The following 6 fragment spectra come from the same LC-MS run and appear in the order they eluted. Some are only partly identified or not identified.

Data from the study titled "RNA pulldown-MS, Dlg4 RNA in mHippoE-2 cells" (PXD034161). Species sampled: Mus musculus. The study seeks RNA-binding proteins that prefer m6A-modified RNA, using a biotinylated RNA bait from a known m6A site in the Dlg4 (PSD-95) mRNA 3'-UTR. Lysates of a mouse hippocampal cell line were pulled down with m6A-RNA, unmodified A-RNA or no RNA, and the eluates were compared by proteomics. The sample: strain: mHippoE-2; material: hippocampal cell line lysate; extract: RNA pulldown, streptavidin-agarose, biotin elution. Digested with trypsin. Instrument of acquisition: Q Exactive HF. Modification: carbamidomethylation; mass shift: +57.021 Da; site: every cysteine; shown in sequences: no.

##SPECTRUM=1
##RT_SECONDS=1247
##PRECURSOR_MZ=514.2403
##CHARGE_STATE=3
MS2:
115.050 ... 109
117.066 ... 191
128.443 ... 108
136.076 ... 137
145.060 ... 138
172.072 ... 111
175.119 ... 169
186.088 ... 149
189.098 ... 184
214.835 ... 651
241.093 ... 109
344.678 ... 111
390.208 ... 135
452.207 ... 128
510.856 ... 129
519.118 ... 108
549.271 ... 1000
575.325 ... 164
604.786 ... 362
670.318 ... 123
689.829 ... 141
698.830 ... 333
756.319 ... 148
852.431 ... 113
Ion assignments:
y10^2+: 549.271
y11-17^2+: 604.786
y14^2+: 698.830
a2: 117.066
y1: 175.119
y5: 575.325
int GQ: 186.088
y14-18^2+: 689.829
b2: 145.060
imm(Y): 136.076
y3: 390.208
y13^2+: 670.318
y7: 852.431
int GGG: 172.072
b4-18: 241.093
int GG: 115.050
Candidate peptides: {"GSGGGQGSTNYGKSQR": "90%"}
Bond coverage: 7 of 15; Protein match: Heterogeneous nuclear ribonucleoprotein A/B (Hnrnpab, Q99020); Location: 259-274; Order taken from the database: G1-S2, G4-Q6, G7-T9, N10-Y11, G12-K13, S14-Q15

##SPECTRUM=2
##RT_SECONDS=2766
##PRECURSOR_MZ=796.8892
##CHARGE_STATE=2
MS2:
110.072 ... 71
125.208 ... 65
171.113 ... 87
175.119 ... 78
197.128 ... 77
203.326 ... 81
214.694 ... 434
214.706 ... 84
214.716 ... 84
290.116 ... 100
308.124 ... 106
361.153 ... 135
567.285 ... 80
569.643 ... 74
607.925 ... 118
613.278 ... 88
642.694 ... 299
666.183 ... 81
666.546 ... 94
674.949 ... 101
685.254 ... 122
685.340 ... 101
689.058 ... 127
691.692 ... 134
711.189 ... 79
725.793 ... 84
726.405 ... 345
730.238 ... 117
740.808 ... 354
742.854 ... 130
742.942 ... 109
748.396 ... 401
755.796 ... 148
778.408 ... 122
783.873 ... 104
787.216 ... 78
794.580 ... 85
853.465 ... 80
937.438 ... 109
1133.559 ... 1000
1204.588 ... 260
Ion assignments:
y10: 1133.559
y11: 1204.588
int AAM[Oxidation]A: 361.153
y8: 937.438
int AAM[Oxidation]: 290.116
b2: 171.113
y10^2+: 567.285
y1: 175.119
Candidate peptides: {"VAAM[Oxidation]APVTAEGFQER": "90%"}
Bond coverage: 5 of 14; Order taken from the database: V1-A2, A3-M4, P6-V7, T8-E14

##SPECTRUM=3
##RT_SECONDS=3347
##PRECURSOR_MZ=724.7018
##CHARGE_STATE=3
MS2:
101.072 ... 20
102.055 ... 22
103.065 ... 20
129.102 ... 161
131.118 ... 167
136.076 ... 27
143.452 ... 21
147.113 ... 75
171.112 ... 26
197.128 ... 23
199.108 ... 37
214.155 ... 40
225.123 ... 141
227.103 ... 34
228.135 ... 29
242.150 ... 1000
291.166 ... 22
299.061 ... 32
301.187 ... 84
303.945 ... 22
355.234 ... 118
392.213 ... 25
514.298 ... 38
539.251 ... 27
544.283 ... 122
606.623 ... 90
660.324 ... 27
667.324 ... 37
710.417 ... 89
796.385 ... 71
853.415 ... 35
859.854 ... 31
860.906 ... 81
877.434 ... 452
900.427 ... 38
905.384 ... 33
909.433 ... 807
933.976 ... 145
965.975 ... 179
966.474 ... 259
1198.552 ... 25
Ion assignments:
b2: 242.150
y16^2+: 909.433
y16-64^2+: 877.434
y17^2+ isotope: 966.474
y17^2+: 965.975
y1-18: 129.102
y17-64^2+: 933.976
b2-17: 225.123
b3: 355.234
y16^3+: 606.623
y15^2+: 860.906
y1: 147.113
y14^2+: 796.385
a2: 214.155
y16-18^2+: 900.427
int PE-28: 199.108
int PE: 227.103
y5: 539.251
y4: 392.213
int PV: 197.128
y3: 291.166
imm(E): 102.055
imm(Q): 101.072
Candidate peptides: {"LQIPEEEREPVEAIM[Oxidation]TGSK": "90%"}
Bond coverage: 8 of 18; Protein match: Protein regulator of cytokinesis 1 (Prc1, Q99K43); Location: 250-268; Order taken from the database: L1-Q2, E6-I14, G17-S18

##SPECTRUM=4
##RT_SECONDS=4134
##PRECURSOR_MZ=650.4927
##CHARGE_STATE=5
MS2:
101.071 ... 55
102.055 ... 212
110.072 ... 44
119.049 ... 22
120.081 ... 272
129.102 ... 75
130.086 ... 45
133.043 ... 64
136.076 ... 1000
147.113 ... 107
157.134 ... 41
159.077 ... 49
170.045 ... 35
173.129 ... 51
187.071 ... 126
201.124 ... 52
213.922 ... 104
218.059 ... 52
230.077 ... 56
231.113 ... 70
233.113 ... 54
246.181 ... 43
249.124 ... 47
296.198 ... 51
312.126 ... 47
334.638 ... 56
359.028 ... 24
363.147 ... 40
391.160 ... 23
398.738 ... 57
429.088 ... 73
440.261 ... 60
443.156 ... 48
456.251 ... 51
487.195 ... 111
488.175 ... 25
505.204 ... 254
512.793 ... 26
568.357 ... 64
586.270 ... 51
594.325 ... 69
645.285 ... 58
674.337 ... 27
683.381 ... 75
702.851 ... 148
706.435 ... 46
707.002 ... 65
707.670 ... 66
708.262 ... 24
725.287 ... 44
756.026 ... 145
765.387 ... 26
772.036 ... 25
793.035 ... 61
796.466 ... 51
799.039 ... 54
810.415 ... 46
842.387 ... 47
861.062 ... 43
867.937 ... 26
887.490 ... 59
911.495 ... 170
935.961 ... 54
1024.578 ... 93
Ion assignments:
imm(Y): 136.076
imm(F): 120.081
b4: 505.204
imm(E): 102.055
y8: 911.495
y12^2+: 702.851
y19^3+: 756.026
int GE: 187.071
b4-18: 487.195
y1: 147.113
y9: 1024.578
y6: 683.381
y1-18: 129.102
int FT-18: 231.113
y10^2+: 594.325
y18^3+: 707.002
imm(C(cam)): 133.043
y5: 568.357
y4: 440.261
y7^2+: 398.738
int DN: 230.077
a1: 101.071
y16^2+: 935.961
y20^3+: 799.039
int GC: 218.059
y8^2+: 456.251
y7: 796.466
int GE-28: 159.077
int FT: 249.124
y1-17: 130.086
b6: 725.287
imm(H): 110.072
y2: 246.181
y22^3+: 861.062
y11^2+: 674.337
y9^2+: 512.793
b4-17: 488.175
b6-17: 708.262
b3: 391.160
Candidate peptides: {"QFDNYGEEFTM[Oxidation]HDTIGCYLDIDKGHVK": "99%"}
Bond coverage: 19 of 26; Protein match: ATP-dependent RNA helicase DDX1 (Ddx1, Q91VR5); Location: 178-204; Order taken from the database: Q1-D3, T10-M11, H12-I15, G24-H25

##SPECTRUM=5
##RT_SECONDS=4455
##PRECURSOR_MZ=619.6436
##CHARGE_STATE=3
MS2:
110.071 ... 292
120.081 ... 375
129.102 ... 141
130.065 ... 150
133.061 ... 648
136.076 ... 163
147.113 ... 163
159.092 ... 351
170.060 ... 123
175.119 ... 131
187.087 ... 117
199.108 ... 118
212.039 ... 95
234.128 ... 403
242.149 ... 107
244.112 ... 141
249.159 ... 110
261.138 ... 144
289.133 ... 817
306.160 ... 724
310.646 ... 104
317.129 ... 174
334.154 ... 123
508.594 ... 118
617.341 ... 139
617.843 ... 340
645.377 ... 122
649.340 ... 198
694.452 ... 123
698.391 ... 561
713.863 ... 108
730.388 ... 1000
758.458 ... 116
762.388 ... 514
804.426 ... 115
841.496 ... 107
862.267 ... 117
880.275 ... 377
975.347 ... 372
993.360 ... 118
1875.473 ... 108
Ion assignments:
y13-64^2+: 730.388
a2: 306.160
y13^2+: 762.388
imm(F): 120.081
imm(W): 159.092
imm(H): 110.071
y11^2+: 649.340
y11-64^2+: 617.341
y1: 175.119
b2: 334.154
y5: 645.377
y13^3+: 508.594
y6: 758.458
y12^2+: 713.863
y7-64: 841.496
Candidate peptides: {"WFPEGPTHM[Oxidation]LPLLM[Oxidation]R": "90%"}
Bond coverage: 6 of 14; Protein match: Proteasome activator complex subunit 4 (Psme4, Q5SSW2); Location: 473-487; Order taken from the database: W1-F2, G5-M9, P11-M14

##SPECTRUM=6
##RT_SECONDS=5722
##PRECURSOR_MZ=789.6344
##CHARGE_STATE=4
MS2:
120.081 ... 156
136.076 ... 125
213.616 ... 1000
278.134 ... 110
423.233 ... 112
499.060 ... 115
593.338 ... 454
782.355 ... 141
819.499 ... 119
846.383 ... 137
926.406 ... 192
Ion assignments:
y5: 593.338
b17^2+: 926.406
imm(F): 120.081
b15^2+: 782.355
b16^2+: 846.383
y7: 819.499
y3: 423.233
Candidate peptides: {"TPSQEGLPLEHMAGDQCIQEDLLGLTFR": "60%"}